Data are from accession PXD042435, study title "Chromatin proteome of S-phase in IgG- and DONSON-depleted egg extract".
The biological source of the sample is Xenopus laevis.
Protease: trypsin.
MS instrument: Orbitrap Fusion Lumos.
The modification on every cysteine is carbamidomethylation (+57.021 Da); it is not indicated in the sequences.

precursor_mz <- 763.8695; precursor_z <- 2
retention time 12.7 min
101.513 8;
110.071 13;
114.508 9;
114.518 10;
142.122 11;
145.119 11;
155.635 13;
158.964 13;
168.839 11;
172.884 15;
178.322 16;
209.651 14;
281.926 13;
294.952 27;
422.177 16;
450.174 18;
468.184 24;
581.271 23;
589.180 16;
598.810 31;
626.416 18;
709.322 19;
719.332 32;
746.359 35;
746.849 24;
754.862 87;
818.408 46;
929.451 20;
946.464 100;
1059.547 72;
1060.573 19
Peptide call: ESNHLQVNQTSNR
Certainty: 90%
Modifications: none
Chemical formula: C60H99N23O24
Precursor mass error: +0.7 ppm
Observed mass: 1525.724 Da
Fragment matches: 110.071 Imm-H | 450.174 b_4-H2O | 468.184 b_4 | 581.271 b_5 | 598.810 y_10^2 | 709.322 b_6 | 719.332 y_6 | 754.862 precursor-H2O^2 | 818.408 y_7 | 929.451 y_8-NH3 | 946.464 y_8 | 1059.547 y_9